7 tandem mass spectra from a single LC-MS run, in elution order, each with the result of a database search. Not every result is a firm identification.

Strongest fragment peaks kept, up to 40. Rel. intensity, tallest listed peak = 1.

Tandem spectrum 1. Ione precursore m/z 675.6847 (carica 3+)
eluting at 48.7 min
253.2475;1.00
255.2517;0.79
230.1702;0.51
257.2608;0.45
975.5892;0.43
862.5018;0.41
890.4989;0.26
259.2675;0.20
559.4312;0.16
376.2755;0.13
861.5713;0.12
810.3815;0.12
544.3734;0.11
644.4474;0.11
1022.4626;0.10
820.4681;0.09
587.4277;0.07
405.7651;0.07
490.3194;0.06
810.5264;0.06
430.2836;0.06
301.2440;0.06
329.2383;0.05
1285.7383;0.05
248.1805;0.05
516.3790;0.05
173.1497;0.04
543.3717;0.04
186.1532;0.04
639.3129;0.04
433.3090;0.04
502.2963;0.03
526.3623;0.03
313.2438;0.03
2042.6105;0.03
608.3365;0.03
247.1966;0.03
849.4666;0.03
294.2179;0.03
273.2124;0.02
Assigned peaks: y1 +K[+229.1629] = 376.2755, y2 +N = 490.3194, y3 +C[+45.9877] = 639.3129, y5 +GN = 810.3815, y7 +PD = 1022.4626, b1 +[+229.1629]-K[+229.1629] = 587.4277, b1^2 = 294.2179, b2 +G = 644.4474, b4 +PC[+45.9877] = 890.4989, b5^2 +I = 502.2963, b7^2 +PD = 608.3365, a1 = 559.4312, a4 = 862.5018, tag ion = 230.1702
Interpretation: [+229.1629]-K[+229.1629]GPC[+45.9877]IPDGNC[+45.9877]NK[+229.1629]
ID confidence: fairly high

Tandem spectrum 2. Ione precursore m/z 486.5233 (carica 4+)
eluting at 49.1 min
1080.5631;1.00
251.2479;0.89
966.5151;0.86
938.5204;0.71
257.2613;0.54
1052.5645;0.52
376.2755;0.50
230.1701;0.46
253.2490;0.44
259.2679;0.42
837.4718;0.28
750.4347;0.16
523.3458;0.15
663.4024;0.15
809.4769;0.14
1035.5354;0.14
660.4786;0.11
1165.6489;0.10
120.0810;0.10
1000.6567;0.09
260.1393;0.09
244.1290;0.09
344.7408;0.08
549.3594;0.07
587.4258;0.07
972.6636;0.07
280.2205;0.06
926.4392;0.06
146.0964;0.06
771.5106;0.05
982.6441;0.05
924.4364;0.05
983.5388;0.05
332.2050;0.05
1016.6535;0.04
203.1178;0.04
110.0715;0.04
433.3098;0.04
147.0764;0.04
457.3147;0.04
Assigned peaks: y1 +K[+229.1629] = 376.2755, y2 +F = 523.3458, y4 +GT[-18.0106] = 663.4024, y4^2 = 332.2050, y5 +S = 750.4347, b1 +[+229.1629]-K[+229.1629] = 587.4258, b2^2 +T = 344.7408, b3 +C[+45.9877] = 837.4718, b4 +E = 966.5151, b5 +N = 1080.5631, a2 = 660.4786, a3 = 809.4769, a4 = 938.5204, a5 = 1052.5645, immonium F = 120.0810, tag ion = 230.1701
Interpretation: [+229.1629]-K[+229.1629]TC[+45.9877]ENLSGT[-18.0106]FK[+229.1629]
ID confidence: very low

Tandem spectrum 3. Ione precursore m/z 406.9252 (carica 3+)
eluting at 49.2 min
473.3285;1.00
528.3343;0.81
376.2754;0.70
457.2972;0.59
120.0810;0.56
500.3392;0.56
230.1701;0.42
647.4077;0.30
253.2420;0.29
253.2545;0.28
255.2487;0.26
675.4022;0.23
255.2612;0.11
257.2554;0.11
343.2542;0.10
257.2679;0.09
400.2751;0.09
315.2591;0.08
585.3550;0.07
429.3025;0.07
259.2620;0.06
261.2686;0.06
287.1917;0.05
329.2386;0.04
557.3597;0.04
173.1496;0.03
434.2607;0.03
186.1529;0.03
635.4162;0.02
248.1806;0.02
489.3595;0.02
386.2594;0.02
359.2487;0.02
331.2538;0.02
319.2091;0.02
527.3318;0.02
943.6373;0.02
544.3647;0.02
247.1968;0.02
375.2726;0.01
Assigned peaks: y1 +K(tmt) = 376.2754, y2 +P = 473.3285, y3 +A = 544.3647, b1 +(tmt)-L = 343.2542, b2 +G = 400.2751, b3 +G = 457.2972, b4 +A = 528.3343, b5 +F = 675.4022, y1-NH3 = 359.2487, a1 = 315.2591, a3 = 429.3025, a4 = 500.3392, a5 = 647.4077, immonium F = 120.0810, tag ion = 230.1701
Interpretation: (tmt)-LGGAFAPK(tmt)
ID confidence: high

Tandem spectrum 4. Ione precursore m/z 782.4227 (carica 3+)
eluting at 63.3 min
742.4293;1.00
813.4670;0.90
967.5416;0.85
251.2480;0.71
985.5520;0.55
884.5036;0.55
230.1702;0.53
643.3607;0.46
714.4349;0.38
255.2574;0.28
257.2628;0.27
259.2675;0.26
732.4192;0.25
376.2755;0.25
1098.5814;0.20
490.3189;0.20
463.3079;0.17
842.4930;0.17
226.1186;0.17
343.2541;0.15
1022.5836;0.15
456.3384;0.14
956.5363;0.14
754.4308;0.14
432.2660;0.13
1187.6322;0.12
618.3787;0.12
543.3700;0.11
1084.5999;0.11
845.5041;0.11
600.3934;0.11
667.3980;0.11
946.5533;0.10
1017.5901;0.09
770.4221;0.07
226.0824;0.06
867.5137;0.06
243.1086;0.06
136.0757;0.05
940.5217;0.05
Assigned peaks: -
Interpretation: none found

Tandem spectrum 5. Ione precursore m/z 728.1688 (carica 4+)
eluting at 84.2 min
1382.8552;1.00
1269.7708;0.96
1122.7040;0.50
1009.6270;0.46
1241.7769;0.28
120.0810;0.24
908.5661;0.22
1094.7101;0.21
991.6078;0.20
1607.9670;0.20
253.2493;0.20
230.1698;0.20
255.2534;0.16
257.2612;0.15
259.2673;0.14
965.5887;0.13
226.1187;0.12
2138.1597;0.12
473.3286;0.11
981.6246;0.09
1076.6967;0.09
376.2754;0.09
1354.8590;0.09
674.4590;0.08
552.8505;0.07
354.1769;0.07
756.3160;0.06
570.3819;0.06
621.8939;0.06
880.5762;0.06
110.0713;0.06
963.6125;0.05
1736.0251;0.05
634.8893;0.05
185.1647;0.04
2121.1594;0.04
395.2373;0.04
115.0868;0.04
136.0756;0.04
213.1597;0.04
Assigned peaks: y1 +K(tmt) = 376.2754, y2 +P = 473.3286, b14 = 1736.0251, tag ion = 230.1698
Interpretation: (tmt)-SIGVGPQLIWDRALGM(ox)PLERPK(tmt) picked at isotope +2
ID confidence: very low
Alternative assignments: (tmt)-SIGVGPQ(deam)LIWDRALGM(ox)PLERPK(tmt) picked at isotope +1 (very low)
Deamidation and a 13C precursor both add about 1 Da.

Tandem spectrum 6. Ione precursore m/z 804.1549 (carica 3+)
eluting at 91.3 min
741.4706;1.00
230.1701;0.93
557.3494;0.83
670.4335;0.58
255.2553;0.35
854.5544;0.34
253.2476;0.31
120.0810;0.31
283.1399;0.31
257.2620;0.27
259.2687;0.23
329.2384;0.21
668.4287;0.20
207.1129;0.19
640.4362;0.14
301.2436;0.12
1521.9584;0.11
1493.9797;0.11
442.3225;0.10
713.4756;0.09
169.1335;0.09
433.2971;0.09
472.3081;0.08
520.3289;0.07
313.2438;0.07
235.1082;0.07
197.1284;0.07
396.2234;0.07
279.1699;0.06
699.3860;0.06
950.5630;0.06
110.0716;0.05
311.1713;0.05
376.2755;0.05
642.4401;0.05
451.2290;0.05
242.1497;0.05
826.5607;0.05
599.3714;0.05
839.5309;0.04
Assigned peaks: y2 +FL = 279.1699, b1 +(tmt)-V = 329.2384, b2 +L = 442.3225, b3 +D = 557.3494, b4 +L = 670.4335, b5 +A = 741.4706, b6 +I = 854.5544, a1 = 301.2436, a4 = 642.4401, a5 = 713.4756, a6 = 826.5607, int(PV-CO) = 169.1335, int(PV) = 197.1284, int(SF-CO) = 207.1129, int(SF) = 235.1082, int(QL) = 242.1497, int(PGQ) = 283.1399, int(PVN) = 311.1713, int(PGQL) = 396.2234, int(NK(tmt)) = 472.3081, int(PVNK(tmt)) = 668.4287, immonium F = 120.0810, tag ion = 230.1701
Interpretation: (tmt)-VLDLAIPVNK(tmt)PGQLQSFL
ID confidence: fairly high

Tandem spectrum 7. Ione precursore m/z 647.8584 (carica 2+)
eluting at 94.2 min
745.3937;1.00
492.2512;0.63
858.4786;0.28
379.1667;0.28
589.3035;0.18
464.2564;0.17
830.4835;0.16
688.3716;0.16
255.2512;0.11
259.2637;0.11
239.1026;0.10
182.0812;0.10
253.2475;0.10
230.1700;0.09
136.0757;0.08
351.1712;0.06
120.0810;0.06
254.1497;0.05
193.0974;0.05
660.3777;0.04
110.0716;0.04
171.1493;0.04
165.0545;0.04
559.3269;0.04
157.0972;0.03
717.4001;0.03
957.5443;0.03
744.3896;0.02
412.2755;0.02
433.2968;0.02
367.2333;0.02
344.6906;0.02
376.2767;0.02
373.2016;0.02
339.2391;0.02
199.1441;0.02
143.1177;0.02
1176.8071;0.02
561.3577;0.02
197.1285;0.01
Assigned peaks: y1 +Y = 182.0812, y2 +G = 239.1026, b1 +[+229.1629]-C[+45.9877] = 379.1667, b2 +I = 492.2512, b3 +P = 589.3035, b4 +V = 688.3716, b5 +G = 745.3937, b6 +L = 858.4786, b7 +V = 957.5443, a1 = 351.1712, a2 = 464.2564, a4 = 660.3777, a5 = 717.4001, a6 = 830.4835, int(VG) = 157.0972, int(VV-CO) = 171.1493, int(PV) = 197.1285, int(VV) = 199.1441, int(PVG) = 254.1497, int(IPVG) = 367.2333, immonium Y = 136.0757, tag ion = 230.1700
Interpretation: [+229.1629]-C[+45.9877]IPVGLVVGY
ID confidence: fairly high

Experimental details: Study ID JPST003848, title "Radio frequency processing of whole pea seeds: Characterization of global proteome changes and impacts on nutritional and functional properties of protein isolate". The sample under study is from Lathyrus oleraceus subsp. oleraceus. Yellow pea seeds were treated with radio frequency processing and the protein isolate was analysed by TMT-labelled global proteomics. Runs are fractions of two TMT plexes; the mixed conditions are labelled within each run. Conditions of this sample: material: seed protein isolate. Protease used: trypsin. Acquired on Q Exactive.